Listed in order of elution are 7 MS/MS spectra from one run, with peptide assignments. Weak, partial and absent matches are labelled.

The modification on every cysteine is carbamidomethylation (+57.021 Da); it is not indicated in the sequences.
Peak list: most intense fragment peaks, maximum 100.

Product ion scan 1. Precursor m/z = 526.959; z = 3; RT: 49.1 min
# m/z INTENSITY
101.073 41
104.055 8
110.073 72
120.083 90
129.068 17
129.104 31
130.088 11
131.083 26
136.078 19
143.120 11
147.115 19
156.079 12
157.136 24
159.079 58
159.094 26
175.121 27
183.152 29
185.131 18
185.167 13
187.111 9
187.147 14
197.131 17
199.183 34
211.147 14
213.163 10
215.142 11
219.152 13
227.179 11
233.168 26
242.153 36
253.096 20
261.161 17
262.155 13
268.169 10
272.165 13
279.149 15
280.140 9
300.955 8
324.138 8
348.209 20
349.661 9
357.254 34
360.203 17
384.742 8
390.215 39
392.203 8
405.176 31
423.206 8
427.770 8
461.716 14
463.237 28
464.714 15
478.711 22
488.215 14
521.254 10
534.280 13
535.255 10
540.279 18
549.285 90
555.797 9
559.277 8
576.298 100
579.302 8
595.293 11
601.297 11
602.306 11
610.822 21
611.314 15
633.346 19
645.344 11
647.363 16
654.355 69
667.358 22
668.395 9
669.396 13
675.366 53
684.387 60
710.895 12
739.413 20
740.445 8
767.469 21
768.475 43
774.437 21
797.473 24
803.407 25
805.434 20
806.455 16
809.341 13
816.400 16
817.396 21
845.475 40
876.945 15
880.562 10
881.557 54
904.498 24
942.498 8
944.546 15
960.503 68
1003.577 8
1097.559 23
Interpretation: TGLPIHN[Deamidated]AVVWQSR (99%)
Modifications: deamidation on N7 | Measured neutral mass: 1577.855 Da | Order not fixed by the main ion series: P4-I5
Labelled peaks: {"Q immonium": 101.073, "H immonium": 110.073, "a_2+": 131.083, "b_2+": 159.079, "W immonium": 159.094, "y_1+": 175.121, "y_2+": 262.155, "int(GLP)": 268.169, "b_3+": 272.165, "y_4-NH3++": 280.140, "int(PIH)": 348.209, "y_3+": 390.215, "int(HN[Deamidated]AV)": 423.206, "int(PIHN[Deamidated])": 463.237, "y_9-H2O++": 540.279, "y_9++": 549.285, "y_4+": 576.298, "int(PIHN[Deamidated]AV)": 633.346, "y_11-H2O++": 645.344, "y_11++": 654.355, "y_5+": 675.366, "y_12++": 710.895, "y_13++": 739.413, "y_6+": 774.437, "b_8+": 805.434, "y_7+": 845.475, "b_9+": 904.498, "y_8-H2O+": 942.498, "y_8+": 960.503, "b_10+": 1003.577, "y_9+": 1097.559}

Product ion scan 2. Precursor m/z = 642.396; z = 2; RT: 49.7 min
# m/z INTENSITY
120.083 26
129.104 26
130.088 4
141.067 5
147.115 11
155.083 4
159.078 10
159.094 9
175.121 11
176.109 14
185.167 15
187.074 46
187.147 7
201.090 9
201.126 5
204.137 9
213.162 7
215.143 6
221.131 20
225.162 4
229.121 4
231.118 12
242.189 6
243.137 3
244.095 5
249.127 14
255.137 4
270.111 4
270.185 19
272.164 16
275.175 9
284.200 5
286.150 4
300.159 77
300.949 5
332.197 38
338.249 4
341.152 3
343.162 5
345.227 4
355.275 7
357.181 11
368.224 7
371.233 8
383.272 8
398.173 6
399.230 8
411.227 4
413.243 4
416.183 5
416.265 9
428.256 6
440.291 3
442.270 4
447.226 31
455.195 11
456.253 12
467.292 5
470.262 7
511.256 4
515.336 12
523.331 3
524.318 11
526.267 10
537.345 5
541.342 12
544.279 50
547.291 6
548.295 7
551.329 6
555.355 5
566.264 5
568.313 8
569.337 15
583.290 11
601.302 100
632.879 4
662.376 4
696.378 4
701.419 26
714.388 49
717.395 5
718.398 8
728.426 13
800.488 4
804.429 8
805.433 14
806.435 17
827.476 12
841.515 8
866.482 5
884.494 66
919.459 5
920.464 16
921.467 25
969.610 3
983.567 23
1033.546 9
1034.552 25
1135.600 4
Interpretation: EAIKLPIEIEK at M+1 (45%)
Measured neutral mass: 1282.777 Da (M+1 peak)
Labelled peaks: {"y_1-H2O+": 129.104, "y_1-NH3+": 130.088, "y_1+": 147.115, "b_2+": 201.090, "y_3-H2O+": 371.233, "b_4+": 442.270, "b_5-H2O+": 537.345, "b_5+": 555.355, "y_6+": 728.426, "y_7+": 841.515, "y_8+": 969.610}

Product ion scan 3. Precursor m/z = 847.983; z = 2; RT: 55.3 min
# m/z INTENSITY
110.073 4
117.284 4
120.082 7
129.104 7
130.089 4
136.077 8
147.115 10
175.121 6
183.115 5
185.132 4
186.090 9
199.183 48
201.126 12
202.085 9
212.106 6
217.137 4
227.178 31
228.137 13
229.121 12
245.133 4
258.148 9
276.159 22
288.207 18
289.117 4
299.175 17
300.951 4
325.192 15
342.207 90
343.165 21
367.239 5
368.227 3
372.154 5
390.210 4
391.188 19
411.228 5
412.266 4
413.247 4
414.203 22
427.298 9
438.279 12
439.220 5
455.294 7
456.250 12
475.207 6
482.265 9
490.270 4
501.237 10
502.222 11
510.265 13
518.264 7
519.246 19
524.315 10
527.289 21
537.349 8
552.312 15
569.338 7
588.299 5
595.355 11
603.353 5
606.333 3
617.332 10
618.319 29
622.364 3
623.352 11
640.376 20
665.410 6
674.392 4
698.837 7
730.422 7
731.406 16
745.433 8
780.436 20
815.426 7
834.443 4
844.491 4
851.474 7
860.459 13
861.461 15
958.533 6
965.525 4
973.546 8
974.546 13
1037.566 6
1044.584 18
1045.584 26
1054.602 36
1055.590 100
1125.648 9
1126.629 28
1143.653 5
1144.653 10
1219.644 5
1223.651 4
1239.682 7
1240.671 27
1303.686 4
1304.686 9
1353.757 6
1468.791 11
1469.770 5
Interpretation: LLDLNAPNIIVQN[Deamidated]EK (98%)
Modifications: deamidation on N13 | Measured neutral mass: 1693.951 Da | Order not fixed by the main ion series: none
Labelled peaks: {"y_1-H2O+": 129.104, "y_1-NH3+": 130.089, "y_1+": 147.115, "int(NA)": 186.090, "a_2+": 199.183, "int(LD-CO)": 201.126, "int(PN)": 212.106, "b_2+": 227.178, "int(LN)": 228.137, "int(LD)": 229.121, "y_2-H2O+": 258.148, "y_2+": 276.159, "int(LNA)": 299.175, "int(PNI)": 325.192, "b_3+": 342.207, "int(DLN)": 343.165, "y_3+": 391.188, "int(DLNA)": 414.203, "a_4+": 427.298, "int(PNII)": 438.279, "b_4+": 455.294, "int(LDLN)": 456.250, "y_4-H2O+": 501.237, "y_4-NH3+": 502.222, "y_4+": 519.246, "int(PNIIV)": 537.349, "b_5-NH3+": 552.312, "b_5+": 569.338, "y_5+": 618.319, "b_6-H2O+": 622.364, "b_6-NH3+": 623.352, "b_6+": 640.376, "int(PNIIVQ)": 665.410, "y_6+": 731.406, "b_8-NH3+": 834.443, "y_7+": 844.491, "b_8+": 851.474, "y_8+": 958.533, "y_9+": 1055.590, "y_10+": 1126.629, "y_11-NH3+": 1223.651, "y_11+": 1240.671, "y_12+": 1353.757, "y_13+": 1468.791}

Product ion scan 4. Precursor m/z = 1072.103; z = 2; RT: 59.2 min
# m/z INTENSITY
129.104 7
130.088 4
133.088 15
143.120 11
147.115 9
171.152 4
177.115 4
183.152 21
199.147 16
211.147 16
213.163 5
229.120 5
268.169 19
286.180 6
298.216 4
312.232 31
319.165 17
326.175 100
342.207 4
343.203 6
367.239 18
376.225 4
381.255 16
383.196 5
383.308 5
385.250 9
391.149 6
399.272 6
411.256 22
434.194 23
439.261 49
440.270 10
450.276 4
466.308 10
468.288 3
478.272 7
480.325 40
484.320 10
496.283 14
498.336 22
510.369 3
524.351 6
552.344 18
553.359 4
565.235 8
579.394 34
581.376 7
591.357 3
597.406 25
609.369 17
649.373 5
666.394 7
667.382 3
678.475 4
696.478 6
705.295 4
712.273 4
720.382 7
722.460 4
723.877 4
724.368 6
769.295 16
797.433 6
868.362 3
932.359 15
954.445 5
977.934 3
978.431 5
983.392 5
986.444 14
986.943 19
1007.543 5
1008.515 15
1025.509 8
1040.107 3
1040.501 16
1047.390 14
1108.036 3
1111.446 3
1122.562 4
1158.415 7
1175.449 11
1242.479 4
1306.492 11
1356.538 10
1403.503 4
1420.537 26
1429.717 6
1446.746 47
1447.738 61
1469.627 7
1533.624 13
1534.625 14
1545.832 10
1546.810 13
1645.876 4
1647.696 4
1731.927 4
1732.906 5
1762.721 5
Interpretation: VVLVSVVPN[Deamidated]IDTSVCAIQTK (95%)
Modifications: deamidation on N9 | Measured neutral mass: 2142.191 Da | Order not fixed by the main ion series: P8-I10, T12-V14, C15-I17, Q18-T19
Labelled peaks: {"y_1-H2O+": 129.104, "y_1-NH3+": 130.088, "y_1+": 147.115, "a_2+": 171.152, "b_2+": 199.147, "int(VSV-H2O)": 268.169, "int(VSV)": 286.180, "b_3+": 312.232, "int(PN[Deamidated]I)": 326.175, "int(IQT)": 343.203, "y_3+": 376.225, "int(VSVV)": 385.250, "b_5-H2O+": 480.325, "b_5+": 498.336, "b_6-H2O+": 579.394, "b_6+": 597.406, "b_7+": 696.478, "y_6+": 720.382, "y_13++": 724.368, "y_9+": 1007.543, "y_10+": 1122.562, "y_13-H2O+": 1429.717, "y_13+": 1447.738, "y_14+": 1546.810, "y_15+": 1645.876, "y_16+": 1732.906}

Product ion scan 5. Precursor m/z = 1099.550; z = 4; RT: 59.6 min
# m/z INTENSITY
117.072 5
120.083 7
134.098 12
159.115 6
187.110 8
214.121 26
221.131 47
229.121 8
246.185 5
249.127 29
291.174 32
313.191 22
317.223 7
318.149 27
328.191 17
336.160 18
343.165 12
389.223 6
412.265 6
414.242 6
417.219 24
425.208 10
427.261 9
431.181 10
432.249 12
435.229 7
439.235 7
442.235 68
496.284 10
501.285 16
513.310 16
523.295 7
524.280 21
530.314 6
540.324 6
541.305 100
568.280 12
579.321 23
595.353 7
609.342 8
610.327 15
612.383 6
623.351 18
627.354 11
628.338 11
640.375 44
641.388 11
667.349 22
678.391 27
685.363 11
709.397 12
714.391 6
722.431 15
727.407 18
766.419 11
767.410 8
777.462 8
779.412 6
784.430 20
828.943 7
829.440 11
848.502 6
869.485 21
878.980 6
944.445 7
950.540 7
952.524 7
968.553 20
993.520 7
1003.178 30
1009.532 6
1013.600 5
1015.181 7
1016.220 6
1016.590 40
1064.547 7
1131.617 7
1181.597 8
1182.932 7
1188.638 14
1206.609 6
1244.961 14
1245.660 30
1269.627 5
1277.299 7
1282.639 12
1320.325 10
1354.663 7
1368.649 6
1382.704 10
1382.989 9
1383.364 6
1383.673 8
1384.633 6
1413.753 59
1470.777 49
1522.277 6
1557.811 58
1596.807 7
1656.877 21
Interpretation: TFSVLNN[Deamidated]ADIQFPVIKDEEGNDIQLTHGVYGQLMESTNR at M+1 (15%); or TFSVLN[Deamidated]NADIQFPVIKDEEGNDIQLTHGVYGQLMESTNR at M+1 (15%); or TFSVLNNADIQFPVIKDEEGN[Deamidated]DIQLTHGVYGQLMESTNR at M+1 (10%); or TFSVLNNADIQ[Deamidated]FPVIKDEEGNDIQLTHGVYGQLMESTNR at M+1 (10%)
Measured neutral mass: 4394.171 Da (M+1 peak)
Labelled peaks, taking the likeliest candidate: {"F immonium": 120.083, "a_2+": 221.131, "b_2+": 249.127, "b_3-H2O+": 318.149, "b_3+": 336.160, "b_4-H2O+": 417.219, "b_4+": 435.229, "y_27+++": 1015.181, "y_31+++": 1182.932, "y_32+++": 1206.609, "y_33+++": 1244.961, "y_12+": 1354.663, "y_37+++": 1382.704, "y_27++": 1522.277}

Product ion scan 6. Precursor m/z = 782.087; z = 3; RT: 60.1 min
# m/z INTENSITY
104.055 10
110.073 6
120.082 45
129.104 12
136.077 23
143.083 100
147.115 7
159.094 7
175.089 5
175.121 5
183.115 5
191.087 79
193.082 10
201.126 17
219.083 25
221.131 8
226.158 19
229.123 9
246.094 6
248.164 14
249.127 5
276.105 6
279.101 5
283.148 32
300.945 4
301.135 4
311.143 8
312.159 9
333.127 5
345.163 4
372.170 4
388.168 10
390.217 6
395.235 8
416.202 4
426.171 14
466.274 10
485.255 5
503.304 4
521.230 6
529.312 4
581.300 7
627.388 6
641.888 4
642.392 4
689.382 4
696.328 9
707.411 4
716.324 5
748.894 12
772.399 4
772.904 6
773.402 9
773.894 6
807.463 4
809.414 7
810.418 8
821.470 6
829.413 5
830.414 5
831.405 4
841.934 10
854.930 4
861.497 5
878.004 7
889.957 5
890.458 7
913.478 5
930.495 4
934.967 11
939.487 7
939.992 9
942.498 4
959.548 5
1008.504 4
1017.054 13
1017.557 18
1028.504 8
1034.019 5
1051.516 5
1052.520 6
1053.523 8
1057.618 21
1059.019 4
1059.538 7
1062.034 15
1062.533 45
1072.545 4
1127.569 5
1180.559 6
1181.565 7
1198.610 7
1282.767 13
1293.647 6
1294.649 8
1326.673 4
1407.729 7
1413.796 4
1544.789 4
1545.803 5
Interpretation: FYDYLEVMPKPVYAPLIER at M+1 (98%)
Modifications: none | Measured neutral mass: 2343.239 Da (M+1 peak) | Order not fixed by the main ion series: F1-Y2, E6-V7, P9-K10, P11-V12, Y13-A14, P15-E18
Labelled peaks: {"M immonium": 104.055, "F immonium": 120.082, "Y immonium": 136.077, "y_1+": 175.121, "a_2+": 283.148, "b_2+": 311.143, "b_3+": 426.171, "int(DYLE)": 521.230, "y_9++": 529.312, "y_5+": 627.388, "y_11++": 641.888, "y_11++ M+1": 642.392, "y_12++": 707.411, "y_14++": 821.470, "y_7+": 861.497, "y_15++": 878.004, "y_16++": 959.548, "y_17++": 1017.054, "y_17++ M+1": 1017.557, "y_9+": 1057.618, "y_11+": 1282.767}

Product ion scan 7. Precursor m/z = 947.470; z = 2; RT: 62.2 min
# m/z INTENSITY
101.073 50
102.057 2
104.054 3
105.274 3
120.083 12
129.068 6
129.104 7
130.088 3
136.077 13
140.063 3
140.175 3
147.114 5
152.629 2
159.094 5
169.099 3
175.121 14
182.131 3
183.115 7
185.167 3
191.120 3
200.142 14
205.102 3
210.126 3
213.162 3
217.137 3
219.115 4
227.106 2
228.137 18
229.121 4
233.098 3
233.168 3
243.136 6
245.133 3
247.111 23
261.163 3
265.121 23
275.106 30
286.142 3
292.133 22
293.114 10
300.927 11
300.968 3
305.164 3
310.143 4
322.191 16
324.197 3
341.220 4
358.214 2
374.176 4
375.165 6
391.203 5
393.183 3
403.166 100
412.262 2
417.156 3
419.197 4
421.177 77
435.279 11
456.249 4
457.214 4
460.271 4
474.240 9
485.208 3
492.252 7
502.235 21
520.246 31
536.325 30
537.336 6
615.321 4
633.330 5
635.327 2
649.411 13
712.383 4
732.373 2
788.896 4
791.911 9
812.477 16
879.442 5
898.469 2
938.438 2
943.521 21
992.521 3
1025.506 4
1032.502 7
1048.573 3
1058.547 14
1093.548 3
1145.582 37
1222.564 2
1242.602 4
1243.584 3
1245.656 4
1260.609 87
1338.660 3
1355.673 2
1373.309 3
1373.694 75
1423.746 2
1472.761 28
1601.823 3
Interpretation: EYQVIDSDMYITLFR at M+1 (99%)
Modifications: none | Measured neutral mass: 1892.925 Da (M+1 peak) | Order not fixed by the main ion series: E1-Y2
Labelled peaks: {"Q immonium": 101.073, "a_1+": 102.057, "M immonium": 104.054, "F immonium": 120.083, "Y immonium": 136.077, "y_1+": 175.121, "int(VI-CO)": 185.167, "int(QV-CO)": 200.142, "int(VI)": 213.162, "int(QV)": 228.137, "int(ID)": 229.121, "int(LF-CO)": 233.168, "int(LF)": 261.163, "a_2+": 265.121, "b_2-H2O+": 275.106, "int(YQ)": 292.133, "b_2+": 293.114, "y_2-NH3+": 305.164, "y_2+": 322.191, "int(QVI)": 341.220, "int(YQV)": 391.203, "a_3+": 393.183, "b_3-H2O+": 403.166, "b_3+": 421.177, "y_3+": 435.279, "int(QVID)": 456.249, "a_4+": 492.252, "b_4-H2O+": 502.235, "b_4+": 520.246, "y_4+": 536.325, "b_5-H2O+": 615.321, "b_5+": 633.330, "y_5+": 649.411, "y_13-H2O++": 791.911, "y_6+": 812.477, "y_7+": 943.521, "y_8+": 1058.547, "y_9+": 1145.582, "y_10-H2O+": 1242.602, "y_10-NH3+": 1243.584, "y_10+": 1260.609, "y_11-H2O+": 1355.673, "y_11+": 1373.694, "y_12+": 1472.761}

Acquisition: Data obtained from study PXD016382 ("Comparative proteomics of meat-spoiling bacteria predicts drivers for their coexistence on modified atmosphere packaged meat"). Conditions of this sample: material: bacterial cells; medium: meat simulation medium; time: exponential growth phase. Cleaved with trypsin. Fragment spectra were generated by HCD and measured on Q Exactive HF-X.